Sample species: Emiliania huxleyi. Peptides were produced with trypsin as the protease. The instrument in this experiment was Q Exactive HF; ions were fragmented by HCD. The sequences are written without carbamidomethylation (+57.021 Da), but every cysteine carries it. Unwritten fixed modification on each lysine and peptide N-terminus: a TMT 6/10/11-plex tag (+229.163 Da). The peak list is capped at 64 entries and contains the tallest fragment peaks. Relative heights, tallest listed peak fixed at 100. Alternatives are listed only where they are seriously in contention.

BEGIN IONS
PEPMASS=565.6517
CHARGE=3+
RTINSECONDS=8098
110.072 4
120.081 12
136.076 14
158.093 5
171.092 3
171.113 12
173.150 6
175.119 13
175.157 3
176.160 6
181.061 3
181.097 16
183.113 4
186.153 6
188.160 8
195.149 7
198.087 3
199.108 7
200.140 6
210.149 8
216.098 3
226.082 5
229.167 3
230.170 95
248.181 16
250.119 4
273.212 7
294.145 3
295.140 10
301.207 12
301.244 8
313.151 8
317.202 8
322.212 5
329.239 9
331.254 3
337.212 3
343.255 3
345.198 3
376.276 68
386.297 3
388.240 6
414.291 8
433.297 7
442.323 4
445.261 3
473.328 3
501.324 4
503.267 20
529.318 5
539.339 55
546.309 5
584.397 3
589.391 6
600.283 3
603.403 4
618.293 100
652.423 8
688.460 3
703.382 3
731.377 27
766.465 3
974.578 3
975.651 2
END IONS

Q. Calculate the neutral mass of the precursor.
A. Neutral mass = 3 × (m/z − 1.00728) = 1693.933 Da.

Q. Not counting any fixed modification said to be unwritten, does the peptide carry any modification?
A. No reportable modification.

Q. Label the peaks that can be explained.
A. {"376.276": "y1 +K", "539.339": "y2 +Y", "652.423": "y3 +L", "766.465": "y4 +N", "317.202": "b1 +S", "388.240": "b2 +A", "503.267": "b3 +D", "618.293": "b4 +D", "731.377": "b5 +L", "600.283": "b4-H2O", "703.382": "a5", "171.113": "internal PT-CO", "181.097": "internal PT-H2O", "198.087": "internal TN-H2O", "199.108": "internal PT", "216.098": "internal TN", "295.140": "internal PTN-H2O", "313.151": "internal PTN", "136.076": "imm Y", "230.170": "whole tag"}

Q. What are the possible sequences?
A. SADDLPTNLYK 0.99

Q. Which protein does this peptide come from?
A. Photosynthesis system II assembly factor Ycf48/Hcf136-like domain-containing protein (EMIHUDRAFT_425813, R1FSS4), residues 361 to 371 (other genes whose proteins hold it: 2).

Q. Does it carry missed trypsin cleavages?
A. It has none.

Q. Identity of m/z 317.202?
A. The peak at m/z 317.202 comes from b1, that is, the first residue (S), charge 1+.

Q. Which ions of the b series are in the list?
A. b1, b2, b3, b4 and b5.